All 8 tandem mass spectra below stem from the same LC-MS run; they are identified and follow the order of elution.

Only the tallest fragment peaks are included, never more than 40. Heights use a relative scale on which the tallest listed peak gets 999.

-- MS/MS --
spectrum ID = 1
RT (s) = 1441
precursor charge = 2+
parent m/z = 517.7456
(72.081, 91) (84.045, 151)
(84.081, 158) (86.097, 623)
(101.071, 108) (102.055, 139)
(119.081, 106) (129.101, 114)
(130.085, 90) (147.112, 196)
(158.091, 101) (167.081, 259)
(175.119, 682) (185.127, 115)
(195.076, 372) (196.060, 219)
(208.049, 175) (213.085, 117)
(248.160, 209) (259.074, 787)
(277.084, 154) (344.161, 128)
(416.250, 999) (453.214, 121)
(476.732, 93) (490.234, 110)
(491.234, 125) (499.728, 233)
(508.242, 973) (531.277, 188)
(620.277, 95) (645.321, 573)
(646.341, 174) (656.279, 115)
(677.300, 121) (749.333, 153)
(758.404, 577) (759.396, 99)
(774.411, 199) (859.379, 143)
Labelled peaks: y1+ +K 147.112; y2+ +T 248.160; y4+ +PA 416.250; y5+ +D 531.277; y6+ +N 645.321; y7+ +I 758.404; b2+ +EM[Oxidation] 277.084; y1-H2O+ 129.101; y1-NH3+ 130.085; b2-CH4SO+ 213.085; b2-H2O+ 259.074; a1+ 102.055; immonium E-H2O 84.045; immonium K-NH3 84.081; immonium L/I 86.097
Proposed peptides:
- EM[Oxidation]INDPATK (very strong, 99%)
Chemical formula: C42H71N11O17S; Matched intensity: 50%; Order not fixed by the main ion series: E1-M2, P6-A7

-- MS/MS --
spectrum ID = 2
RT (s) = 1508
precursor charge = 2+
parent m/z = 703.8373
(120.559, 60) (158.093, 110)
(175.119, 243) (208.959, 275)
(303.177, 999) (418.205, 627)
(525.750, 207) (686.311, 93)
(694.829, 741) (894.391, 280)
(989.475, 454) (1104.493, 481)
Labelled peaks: y1+ +R 175.119; y3+ +GA 303.177; y4+ +D 418.205; y8+ 894.391; y9++ +R 525.750; b8+ 989.475; b9+ +D 1104.493; y1-NH3+ 158.093; precursor-H2O++ 694.829
Proposed peptides:
- QVERPTYDDGAR (strong, 90%)
Chemical formula: C58H91N19O22; Matched intensity: 91%; Order not fixed by the main ion series: Q1-E3, P5-D8, G10-A11

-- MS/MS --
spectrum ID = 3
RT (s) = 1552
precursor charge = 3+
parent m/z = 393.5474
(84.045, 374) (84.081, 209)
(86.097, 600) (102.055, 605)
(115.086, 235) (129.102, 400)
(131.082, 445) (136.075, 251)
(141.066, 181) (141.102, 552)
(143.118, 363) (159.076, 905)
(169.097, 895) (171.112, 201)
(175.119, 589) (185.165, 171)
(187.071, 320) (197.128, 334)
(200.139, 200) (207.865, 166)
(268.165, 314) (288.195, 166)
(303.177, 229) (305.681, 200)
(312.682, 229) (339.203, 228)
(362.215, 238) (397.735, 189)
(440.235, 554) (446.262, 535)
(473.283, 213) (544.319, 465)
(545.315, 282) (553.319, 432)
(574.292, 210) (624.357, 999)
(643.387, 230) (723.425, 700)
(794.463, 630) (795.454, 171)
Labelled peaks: y1+ +R 175.119; y2+ +Q 303.177; y3+ +H 440.235; y4+ +I 553.319; y5+ +A 624.357; y5++ 312.682; y6+ +V 723.425; y6++ 362.215; y7+ +A 794.463; y7++ 397.735; y8++ +P 446.262; b2+ +TG 159.076; b2-H2O+ 141.066; a2+ 131.082; PA-CO internal 141.102; AV-CO internal 143.118; PA internal 169.097; AV internal 171.112; GE internal 187.071; PAV internal 268.165; PAVA internal 339.203; immonium E-H2O 84.045; immonium L/I 86.097; immonium E 102.055
Proposed peptides:
- TGEPAVAIHQR (very strong, 99%)
Chemical formula: C50H83N17O16; Matched intensity: 74%; Order not fixed by the main ion series: T1-G2

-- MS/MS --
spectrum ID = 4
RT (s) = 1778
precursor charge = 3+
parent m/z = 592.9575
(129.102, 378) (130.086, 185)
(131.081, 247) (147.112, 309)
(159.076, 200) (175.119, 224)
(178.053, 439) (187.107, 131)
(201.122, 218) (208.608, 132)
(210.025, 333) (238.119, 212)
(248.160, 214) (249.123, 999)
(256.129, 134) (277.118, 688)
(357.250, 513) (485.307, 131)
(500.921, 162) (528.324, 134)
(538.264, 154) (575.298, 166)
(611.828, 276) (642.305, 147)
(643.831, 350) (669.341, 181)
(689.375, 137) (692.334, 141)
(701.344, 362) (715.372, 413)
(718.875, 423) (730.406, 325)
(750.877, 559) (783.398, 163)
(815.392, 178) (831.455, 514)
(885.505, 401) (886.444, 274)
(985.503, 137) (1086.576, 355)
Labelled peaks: y1+ +K 147.112; y2+ +T 248.160; y10++ 575.298; y11++ +H 643.831; y12++ +D 701.344; y13++ +V 750.877; y13+++ 500.921; y14++ +E 815.392; b2+ +FE 277.118; b11++ 642.305; y1-H2O+ 129.102; y1-NH3+ 130.086; y6-H2O+ 692.334; y11-CH4SO++ 611.828; y12-CH4SO++ 669.341; y13-CH4SO++ 718.875; y14-CH4SO++ 783.398; a2+ 249.123
Proposed peptides:
- FEVDHSRPVSEVM[Oxidation]TK (very strong, 99%)
Chemical formula: C76H121N21O26S; Matched intensity: 51%; Order not fixed by the main ion series: S6-E11, V12-M13

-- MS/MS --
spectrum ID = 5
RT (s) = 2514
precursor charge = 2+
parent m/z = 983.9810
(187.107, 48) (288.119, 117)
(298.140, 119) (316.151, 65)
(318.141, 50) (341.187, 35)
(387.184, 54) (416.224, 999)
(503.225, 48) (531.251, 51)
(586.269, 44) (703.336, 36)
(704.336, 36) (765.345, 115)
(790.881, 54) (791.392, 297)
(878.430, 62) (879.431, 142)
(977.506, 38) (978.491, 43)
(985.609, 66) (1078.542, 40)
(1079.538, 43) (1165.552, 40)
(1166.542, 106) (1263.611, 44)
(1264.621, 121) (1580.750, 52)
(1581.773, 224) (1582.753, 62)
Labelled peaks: y4+ 416.224; y5+ +D 531.251; y7+ +AY 765.345; y8+ +L 878.430; y9+ +V 977.506; y10+ +T 1078.542; y12+ +GQ 1263.611; y15+ +PGY 1580.750; y15++ 790.881; b2+ +VS 187.107; b3+ +E 316.151; b4+ +A 387.184; b7+ +PGY 704.336; b3-H2O+ 298.140; SEA internal 288.119; PGY internal 318.141; y10+ isotope 1079.538
Proposed peptides:
- VSEAPGYGQTVLAYDPGSR (very strong, 99%)
Chemical formula: C86H131N23O30; Matched intensity: 61%; Order not fixed by the main ion series: V1-S2, P5-Y7, G8-Q9, A13-Y14, P16-R19

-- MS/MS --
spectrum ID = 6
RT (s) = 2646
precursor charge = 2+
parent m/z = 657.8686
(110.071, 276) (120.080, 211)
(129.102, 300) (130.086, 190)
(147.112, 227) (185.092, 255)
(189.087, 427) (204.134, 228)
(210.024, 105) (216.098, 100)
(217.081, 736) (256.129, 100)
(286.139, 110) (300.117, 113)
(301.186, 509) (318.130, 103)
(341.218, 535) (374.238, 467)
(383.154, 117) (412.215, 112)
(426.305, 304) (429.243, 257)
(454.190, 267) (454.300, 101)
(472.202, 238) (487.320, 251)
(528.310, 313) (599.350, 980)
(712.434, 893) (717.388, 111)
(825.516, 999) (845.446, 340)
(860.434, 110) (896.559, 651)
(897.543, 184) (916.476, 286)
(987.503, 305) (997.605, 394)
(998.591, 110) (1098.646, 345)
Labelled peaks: y1+ +K 147.112; y3+ +GP 301.186; y4+ +Q 429.243; y5+ +V 528.310; y6+ +A 599.350; y7+ +I 712.434; y8+ +L 825.516; y9+ +A 896.559; y10+ +T 997.605; y11+ +T 1098.646; b2+ +SE 217.081; b3+ +T 318.130; y1-H2O+ 129.102; y1-NH3+ 130.086; y4-NH3+ 412.215; b3-H2O+ 300.117; b5-H2O+ 472.202; a2+ 189.087
Proposed peptides:
- SETTALIAVQGPK (very strong, 98%)
Chemical formula: C57H99N15O20; Matched intensity: 62%; Order not fixed by the main ion series: S1-E2, G11-P12

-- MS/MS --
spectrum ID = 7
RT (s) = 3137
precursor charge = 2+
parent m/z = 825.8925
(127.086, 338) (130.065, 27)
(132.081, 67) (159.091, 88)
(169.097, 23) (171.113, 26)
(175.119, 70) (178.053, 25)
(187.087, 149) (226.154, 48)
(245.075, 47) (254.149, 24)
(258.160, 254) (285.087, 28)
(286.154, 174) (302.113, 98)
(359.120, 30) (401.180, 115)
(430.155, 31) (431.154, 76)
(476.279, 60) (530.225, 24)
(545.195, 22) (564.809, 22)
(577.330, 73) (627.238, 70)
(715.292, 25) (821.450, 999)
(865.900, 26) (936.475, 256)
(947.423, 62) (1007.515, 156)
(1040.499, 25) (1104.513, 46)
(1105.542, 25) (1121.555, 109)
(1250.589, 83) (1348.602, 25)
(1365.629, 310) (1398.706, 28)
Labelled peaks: y1+ +R 175.119; y4+ +TTV 476.279; y5+ +T 577.330; y7+ +PF 821.450; y8+ +D 936.475; y9+ +A 1007.515; y10+ +N 1121.555; y11+ +E 1250.589; y12+ +D 1365.629; b2+ +VW 286.154; b3+ +D 401.180; b4+ +E 530.225; y12-NH3+ 1348.602; b5-NH3+ 627.238; a2+ 258.160; DE internal 245.075; WD internal 302.113; DEN internal 359.120; DENA internal 430.155; WDE internal 431.154; WDEN internal 545.195; immonium W 159.091
Proposed peptides:
- VWDENADPFTTTVR (very strong, 99%)
Chemical formula: C73H107N19O25; Matched intensity: 76%; Order not fixed by the main ion series: V1-W2, P8-F9, T11-V13

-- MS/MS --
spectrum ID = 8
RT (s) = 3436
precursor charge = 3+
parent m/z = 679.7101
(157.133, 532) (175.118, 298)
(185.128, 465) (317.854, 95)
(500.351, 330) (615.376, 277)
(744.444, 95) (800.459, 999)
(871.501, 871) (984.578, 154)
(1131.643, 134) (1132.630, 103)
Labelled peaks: y1+ +R 175.118; y4+ +LLV 500.351; y5+ +D 615.376; y7+ +GQ 800.459; y8+ +A 871.501; y9+ +L 984.578; y10+ +F 1131.643; b2+ +AL 185.128; a2+ 157.133
Proposed peptides:
- ALVSFAGPYFLAGQDLLVR (strong, 90%)
Chemical formula: C97H149N23O25; Matched intensity: 93%; Order not fixed by the main ion series: A1-L2, V3-Y9, G13-Q14, L16-V18

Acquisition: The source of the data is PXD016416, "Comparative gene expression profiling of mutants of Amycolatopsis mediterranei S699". The sample analysed here came from Amycolatopsis mediterranei S699. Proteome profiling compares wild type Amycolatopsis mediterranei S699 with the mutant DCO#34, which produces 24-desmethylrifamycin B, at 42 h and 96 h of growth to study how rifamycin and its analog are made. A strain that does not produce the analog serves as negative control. The protease used was trypsin. Data acquired on Q Exactive.